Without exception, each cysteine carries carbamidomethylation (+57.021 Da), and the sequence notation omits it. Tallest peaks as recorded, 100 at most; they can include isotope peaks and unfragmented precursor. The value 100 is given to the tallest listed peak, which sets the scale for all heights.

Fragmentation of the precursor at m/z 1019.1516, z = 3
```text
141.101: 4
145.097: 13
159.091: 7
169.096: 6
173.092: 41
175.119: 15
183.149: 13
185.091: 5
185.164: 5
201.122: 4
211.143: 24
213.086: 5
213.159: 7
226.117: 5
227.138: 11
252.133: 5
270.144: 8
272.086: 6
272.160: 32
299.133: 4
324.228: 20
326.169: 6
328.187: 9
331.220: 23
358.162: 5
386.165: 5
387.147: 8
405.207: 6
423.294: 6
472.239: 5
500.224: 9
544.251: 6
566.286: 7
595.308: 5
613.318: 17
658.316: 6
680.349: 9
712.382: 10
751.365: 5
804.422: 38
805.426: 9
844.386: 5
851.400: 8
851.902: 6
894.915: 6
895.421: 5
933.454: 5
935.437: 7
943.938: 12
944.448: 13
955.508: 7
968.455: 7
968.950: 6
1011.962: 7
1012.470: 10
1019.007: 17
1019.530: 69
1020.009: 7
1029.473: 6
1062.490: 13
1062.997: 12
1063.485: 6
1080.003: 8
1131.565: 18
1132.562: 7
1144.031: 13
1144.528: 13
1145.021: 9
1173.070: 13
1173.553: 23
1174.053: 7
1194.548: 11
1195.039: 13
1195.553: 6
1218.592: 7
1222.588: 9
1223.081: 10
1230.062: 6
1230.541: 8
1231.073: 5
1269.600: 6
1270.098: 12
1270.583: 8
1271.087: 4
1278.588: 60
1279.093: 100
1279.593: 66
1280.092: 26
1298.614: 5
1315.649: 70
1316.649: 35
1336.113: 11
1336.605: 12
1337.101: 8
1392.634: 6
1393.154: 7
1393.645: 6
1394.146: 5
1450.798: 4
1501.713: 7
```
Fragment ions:
175.119 y1 +R
331.220 y2 +R
851.400 y16++
894.915 y17++ +S
968.455 y18++ +F
1011.962 y19++ +S
1062.490 y20++ +T
1144.031 y21++ +Y
1194.548 y22++ +T
1230.062 y23++ +A
1278.588 y24++ +P
1336.113 y25++ +D
1392.634 y26++ +L
173.092 b2 +TA
272.160 b3 +V
680.349 y6-NH3
145.097 a2
252.133 int. PPG
270.144 int. PAT
326.169 int. LDP
328.187 int. VLD
851.902 y16++ iso1
895.421 y17++ iso1
968.950 y18++ iso1
1012.470 y19++ iso1
1062.997 y20++ iso1
1144.528 y21++ iso1
1145.021 y21++ iso2
1195.039 y22++ iso1
1279.093 y24++ iso1
1279.593 y24++ iso2
1280.092 y24++ iso3
1336.605 y25++ iso1
1337.101 y25++ iso2
Assignment: TAVLDPATYTSFSPGLSTCSSSQPPGDRR
Estimated confidence: 0.99
Molecular formula: C129H203N37O47S | Monoisotopic mass: 3054.4353 Da | Error: -0.8 ppm | Explained intensity: 45% | Precursor neutral mass: 3054.433 Da

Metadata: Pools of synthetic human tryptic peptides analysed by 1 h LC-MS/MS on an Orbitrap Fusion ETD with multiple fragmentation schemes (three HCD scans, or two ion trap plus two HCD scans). Sample conditions: run type: standard. Fragmentation technique: HCD. Origin: chemical peptide synthesis.